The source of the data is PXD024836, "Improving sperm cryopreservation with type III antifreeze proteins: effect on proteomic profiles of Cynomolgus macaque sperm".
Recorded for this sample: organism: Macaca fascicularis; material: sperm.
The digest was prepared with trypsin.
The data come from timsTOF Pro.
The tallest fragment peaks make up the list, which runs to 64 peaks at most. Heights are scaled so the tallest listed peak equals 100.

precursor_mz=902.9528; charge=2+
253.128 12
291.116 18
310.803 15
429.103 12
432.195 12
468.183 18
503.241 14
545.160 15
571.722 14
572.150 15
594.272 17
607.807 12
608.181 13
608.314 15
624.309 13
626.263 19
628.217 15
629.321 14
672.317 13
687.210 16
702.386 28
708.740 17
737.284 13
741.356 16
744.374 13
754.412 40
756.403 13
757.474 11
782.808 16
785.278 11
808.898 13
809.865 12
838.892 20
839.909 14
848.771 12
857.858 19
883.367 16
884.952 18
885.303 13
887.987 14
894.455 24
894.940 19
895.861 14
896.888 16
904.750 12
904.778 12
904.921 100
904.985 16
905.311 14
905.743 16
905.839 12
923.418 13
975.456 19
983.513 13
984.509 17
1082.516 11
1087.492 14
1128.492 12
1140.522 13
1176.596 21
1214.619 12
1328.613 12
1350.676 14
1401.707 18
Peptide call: KEEELGHLDSLVHGNK (probable, 90%)
Calculated mass: 1803.9115 Da
Precursor mass error: -11.3 ppm
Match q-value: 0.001
Neutral mass: 1803.891 Da
Fragment matches: 754.412 y7, 894.455 precursor-17^2+, 1176.596 y11, 838.892 y15^2+, 1401.707 y13-17, 629.321 b5, 1350.676 b12, 744.374 b13^2+